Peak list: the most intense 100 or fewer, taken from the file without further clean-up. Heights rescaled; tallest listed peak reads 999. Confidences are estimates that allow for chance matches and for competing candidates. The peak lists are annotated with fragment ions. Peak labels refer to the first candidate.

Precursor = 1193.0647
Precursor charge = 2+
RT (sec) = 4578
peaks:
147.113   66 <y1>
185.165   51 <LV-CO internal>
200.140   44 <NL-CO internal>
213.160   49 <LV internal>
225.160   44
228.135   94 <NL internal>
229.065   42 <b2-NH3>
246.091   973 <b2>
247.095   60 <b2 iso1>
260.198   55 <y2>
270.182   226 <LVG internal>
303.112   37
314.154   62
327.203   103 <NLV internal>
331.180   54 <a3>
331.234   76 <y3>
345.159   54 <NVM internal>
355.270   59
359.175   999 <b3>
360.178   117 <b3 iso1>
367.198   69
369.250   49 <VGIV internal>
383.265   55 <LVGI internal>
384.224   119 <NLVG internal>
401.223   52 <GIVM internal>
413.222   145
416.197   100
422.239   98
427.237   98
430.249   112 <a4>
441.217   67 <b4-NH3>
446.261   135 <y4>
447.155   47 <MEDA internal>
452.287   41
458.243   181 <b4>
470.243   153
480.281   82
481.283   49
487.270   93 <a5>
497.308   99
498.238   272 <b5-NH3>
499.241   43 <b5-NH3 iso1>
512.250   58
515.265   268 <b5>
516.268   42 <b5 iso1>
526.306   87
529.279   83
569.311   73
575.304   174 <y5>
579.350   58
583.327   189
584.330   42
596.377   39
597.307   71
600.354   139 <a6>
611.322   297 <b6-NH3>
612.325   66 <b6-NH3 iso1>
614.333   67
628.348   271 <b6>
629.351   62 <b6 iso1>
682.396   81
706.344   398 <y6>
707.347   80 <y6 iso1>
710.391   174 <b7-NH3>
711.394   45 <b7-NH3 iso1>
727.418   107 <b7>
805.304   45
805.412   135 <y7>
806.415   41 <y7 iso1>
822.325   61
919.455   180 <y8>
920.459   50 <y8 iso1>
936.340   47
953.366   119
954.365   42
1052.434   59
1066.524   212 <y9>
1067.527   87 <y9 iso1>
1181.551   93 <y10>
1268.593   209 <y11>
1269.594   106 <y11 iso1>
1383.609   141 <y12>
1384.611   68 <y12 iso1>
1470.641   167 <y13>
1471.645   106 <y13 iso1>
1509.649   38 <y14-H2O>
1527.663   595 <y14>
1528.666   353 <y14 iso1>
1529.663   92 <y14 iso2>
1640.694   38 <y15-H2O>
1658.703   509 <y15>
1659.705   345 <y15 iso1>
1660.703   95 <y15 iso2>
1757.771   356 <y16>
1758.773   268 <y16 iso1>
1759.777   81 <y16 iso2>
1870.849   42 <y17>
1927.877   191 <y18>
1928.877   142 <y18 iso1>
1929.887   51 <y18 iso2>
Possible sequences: {"MNLVGIVMGSDSDFNVMEDAIK": "98%"}
Modified residues: none
Calculated mass: 2384.1062 Da
Bond coverage: 20 of 21

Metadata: Digestion was done with trypsin. Instrument: Orbitrap Exploris 480, HCD.